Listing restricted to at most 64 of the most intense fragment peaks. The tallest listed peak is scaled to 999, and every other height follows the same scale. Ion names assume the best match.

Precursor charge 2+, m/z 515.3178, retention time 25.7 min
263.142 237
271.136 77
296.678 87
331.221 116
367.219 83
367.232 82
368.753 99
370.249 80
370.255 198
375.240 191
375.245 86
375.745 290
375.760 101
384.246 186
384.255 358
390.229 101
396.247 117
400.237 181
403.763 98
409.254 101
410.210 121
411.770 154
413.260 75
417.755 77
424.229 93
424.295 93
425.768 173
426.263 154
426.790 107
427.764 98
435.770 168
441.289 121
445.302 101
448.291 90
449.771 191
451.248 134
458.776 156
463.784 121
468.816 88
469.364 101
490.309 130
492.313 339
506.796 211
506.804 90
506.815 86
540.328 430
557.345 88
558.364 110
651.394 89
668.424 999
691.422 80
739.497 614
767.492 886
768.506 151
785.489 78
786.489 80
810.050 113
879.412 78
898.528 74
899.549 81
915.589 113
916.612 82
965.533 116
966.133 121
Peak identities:
263.14  y2 +ML
490.31  y4 +KV
915.59  y8
271.14  b3 +NGV
540.33  b5 +RL
668.42  b6 +K
767.49  b7 +V
384.25  b7^2
898.53  b8 +M
449.77  b8^2
410.21  b4-NH3
651.39  b6-NH3
375.25  b7-H2O^2
739.50  a7
506.80  precursor-NH3^2
Candidate: NGVRLKVML, 0.99
Modifications: none; Molecular formula: C45H84N14O11S; Calculated mass: 1028.6165 Da; Intensity explained: 41%; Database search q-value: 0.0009; Protein: RNA-binding protein 45 (Rbm45, Q8BHN5); Position in protein: 453-461; Taxon: Mus musculus; Residues whose order the peaks leave open: G2-V3, R4-L5

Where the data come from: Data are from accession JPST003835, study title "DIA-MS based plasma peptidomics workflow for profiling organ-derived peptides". Material from Mus musculus was analysed. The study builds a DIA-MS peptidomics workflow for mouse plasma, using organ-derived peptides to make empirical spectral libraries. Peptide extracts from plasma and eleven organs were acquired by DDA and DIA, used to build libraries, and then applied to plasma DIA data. Sample conditions: material: plasma; extract: endogenous peptide extract. No protease was used to prepare these peptides. Which instrument? timsTOF HT.